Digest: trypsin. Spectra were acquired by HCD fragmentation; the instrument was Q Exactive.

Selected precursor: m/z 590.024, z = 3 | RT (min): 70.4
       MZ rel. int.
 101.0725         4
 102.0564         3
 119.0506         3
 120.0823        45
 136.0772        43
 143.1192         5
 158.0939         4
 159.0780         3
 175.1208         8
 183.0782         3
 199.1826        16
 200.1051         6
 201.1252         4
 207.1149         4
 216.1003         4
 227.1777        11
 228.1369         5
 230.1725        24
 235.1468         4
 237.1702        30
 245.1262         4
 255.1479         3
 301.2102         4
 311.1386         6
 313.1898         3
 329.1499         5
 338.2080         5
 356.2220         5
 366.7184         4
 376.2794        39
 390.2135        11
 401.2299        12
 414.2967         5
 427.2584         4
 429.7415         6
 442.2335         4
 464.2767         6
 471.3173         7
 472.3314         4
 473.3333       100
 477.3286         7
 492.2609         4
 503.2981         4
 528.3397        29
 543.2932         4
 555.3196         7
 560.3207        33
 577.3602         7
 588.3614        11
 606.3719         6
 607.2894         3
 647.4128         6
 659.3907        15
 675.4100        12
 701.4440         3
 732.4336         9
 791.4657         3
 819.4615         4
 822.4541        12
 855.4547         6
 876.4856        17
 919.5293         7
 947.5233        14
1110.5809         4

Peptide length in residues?
It contains 15 residues.

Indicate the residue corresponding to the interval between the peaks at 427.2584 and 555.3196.
It works out to 128.0612, which fits glutamine (Q) (residue mass 128.0586).

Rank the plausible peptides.
#1 LLEAQIATGGIIDPK(tmt) (confident)

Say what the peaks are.
Imm-Q 101.0725; Imm-E 102.0564; a2 199.1826; internal TGG 216.1003; b2 227.1777; internal GGI 228.1369; tag ion 230.1725; y2++ 237.1702; internal EAQ-H2O 311.1386; internal AQI 313.1898; internal EAQ 329.1499; b3-H2O 338.2080; b3 356.2220; y1 376.2794; b4 427.2584; internal LEAQ 442.2335; y2 473.3333; b5 555.3196; y3 588.3614; y4 701.4440

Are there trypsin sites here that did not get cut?
Zero missed sites.